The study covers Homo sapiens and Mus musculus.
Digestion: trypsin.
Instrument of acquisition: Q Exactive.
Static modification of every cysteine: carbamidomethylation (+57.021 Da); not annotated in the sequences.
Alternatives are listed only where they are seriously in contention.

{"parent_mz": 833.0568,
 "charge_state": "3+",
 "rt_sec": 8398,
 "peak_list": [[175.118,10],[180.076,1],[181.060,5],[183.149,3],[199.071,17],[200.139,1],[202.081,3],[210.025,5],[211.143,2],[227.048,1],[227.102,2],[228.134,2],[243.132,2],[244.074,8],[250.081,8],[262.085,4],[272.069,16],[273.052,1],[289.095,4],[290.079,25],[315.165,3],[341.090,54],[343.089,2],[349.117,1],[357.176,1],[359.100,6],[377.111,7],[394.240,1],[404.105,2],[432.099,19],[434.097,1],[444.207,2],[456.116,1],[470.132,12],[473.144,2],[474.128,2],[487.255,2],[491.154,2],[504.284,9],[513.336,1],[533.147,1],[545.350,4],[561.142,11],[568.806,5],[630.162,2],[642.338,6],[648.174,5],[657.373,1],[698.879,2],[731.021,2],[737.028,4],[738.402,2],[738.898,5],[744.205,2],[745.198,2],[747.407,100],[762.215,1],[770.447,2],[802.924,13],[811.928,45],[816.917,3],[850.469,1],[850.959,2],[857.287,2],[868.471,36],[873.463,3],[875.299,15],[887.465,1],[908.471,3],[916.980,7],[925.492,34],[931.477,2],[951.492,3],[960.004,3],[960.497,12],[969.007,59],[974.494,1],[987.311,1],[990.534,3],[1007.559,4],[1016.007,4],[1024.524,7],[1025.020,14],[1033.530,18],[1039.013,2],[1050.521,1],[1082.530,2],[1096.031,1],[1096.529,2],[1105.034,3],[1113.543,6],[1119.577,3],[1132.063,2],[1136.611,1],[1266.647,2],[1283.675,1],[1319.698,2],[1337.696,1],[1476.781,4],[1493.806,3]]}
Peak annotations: 175.118 -> y1; 183.149 -> internal-PL-28; 200.139 -> internal-NL-28; 202.081 -> internal-SN; 211.143 -> internal-PL; 227.102 -> internal-EP; 228.134 -> internal-NL; 243.132 -> internal-LE; 244.074 -> a2; 262.085 -> internal-CE-28; 272.069 -> b2; 290.079 -> internal-CE; 315.165 -> internal-SNL; 357.176 -> internal-NLE; 359.100 -> internal-CES-18; 377.111 -> internal-CES; 394.240 -> y6(2+); 404.105 -> a3; 432.099 -> b3; 444.207 -> internal-ESNL; 487.255 -> internal-EPLF; 491.154 -> internal-CESN; 504.284 -> y8(2+); 533.147 -> a4; 545.350 -> y4; 561.142 -> b4; 568.806 -> y9(2+); 630.162 -> b5-18; 642.338 -> y10(2+); 648.174 -> b5; 698.879 -> y11(2+); 738.402 -> y12-18(2+); 738.898 -> y12-17(2+); 744.205 -> b6-18; 747.407 -> y12(2+); 762.215 -> b6; 770.447 -> y6-17; 802.924 -> y13-18(2+); 811.928 -> y13(2+); 857.287 -> b7-18; 868.471 -> y14(2+); 875.299 -> b7; 916.980 -> y15-17(2+); 925.492 -> y15(2+); 960.004 -> y16-18(2+); 960.497 -> y16-17(2+); 969.007 -> y16(2+); 987.311 -> b8-17; 990.534 -> y8-17; 1007.559 -> y8; 1024.524 -> y17-18(2+); 1025.020 -> y17-17(2+); 1033.530 -> y17(2+); 1105.034 -> y18-17(2+); 1113.543 -> y18(2+); 1119.577 -> y9-17; 1136.611 -> y9; 1266.647 -> y10-17; 1283.675 -> y10; 1476.781 -> y12-17; 1493.806 -> y12
Proposed peptide: [Gln->pyro-Glu]-QCCESNLEPLFEGYIETLRR (confidence 0.99)
Mods: cyclisation to pyroglutamate on the N-terminus
Chemical formula: C107H165N29O36S2
Calculated monoisotopic mass: 2496.1413 Da
Intensity explained: 78%
Bonds covered: 14 of 19
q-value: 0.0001
Neutral mass: 2496.149 Da
Order not shown by the fragments: Q1-C2, G13-Y14, I15-E16, T17-R19